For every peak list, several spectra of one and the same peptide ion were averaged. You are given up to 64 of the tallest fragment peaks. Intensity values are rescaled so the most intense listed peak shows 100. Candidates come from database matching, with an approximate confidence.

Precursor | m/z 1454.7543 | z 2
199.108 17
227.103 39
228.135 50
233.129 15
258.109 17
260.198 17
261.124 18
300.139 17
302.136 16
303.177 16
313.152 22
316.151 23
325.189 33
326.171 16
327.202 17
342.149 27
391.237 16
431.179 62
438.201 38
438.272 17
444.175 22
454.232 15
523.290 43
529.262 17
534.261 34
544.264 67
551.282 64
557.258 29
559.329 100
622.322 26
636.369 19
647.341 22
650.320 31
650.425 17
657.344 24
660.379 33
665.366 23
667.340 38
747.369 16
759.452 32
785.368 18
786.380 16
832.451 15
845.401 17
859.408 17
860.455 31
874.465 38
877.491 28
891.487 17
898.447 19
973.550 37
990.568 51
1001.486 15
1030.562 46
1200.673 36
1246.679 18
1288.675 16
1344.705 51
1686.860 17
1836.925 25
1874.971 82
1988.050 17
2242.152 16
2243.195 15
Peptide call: LNVPENPIIPYIE(co2)GDGIGVDVTPAMLK (prob. 0.99)
Theoretical neutral mass: 2907.4940 Da | Share of listed intensity explained: 47% | Bond coverage: 14 of 26 | Protein match: Isocitrate dehydrogenase [NADP] (icd, P08200) | Protein positions: 21-47 | Taxon: Escherichia coli
Peak labels:
* 260.198 = y2
* 391.237 = y3
* 559.329 = y5
* 660.379 = y6
* 759.452 = y7
* 874.465 = y8
* 973.550 = y9
* 1030.562 = y10
* 1200.673 = y12
* 2242.152 = y21
* 228.135 = b2
* 327.202 = b3
* 667.340 = b6
* 877.491 = b8
* 990.568 = b9
* 650.320 = b6-NH3
* 747.369 = b7-NH3
* 860.455 = b8-NH3
* 300.139 = int(PAM)
* 316.151 = int(DVT)
* 325.189 = int(NPI)
* 326.171 = int(VPE)
* 438.201 = int(PENP)
* 438.272 = int(NPII)
* 454.232 = int(ENPI)
* 551.282 = int(PENPI)

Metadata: The sample comes from Escherichia coli. The technique used to fragment the peptides was HCD.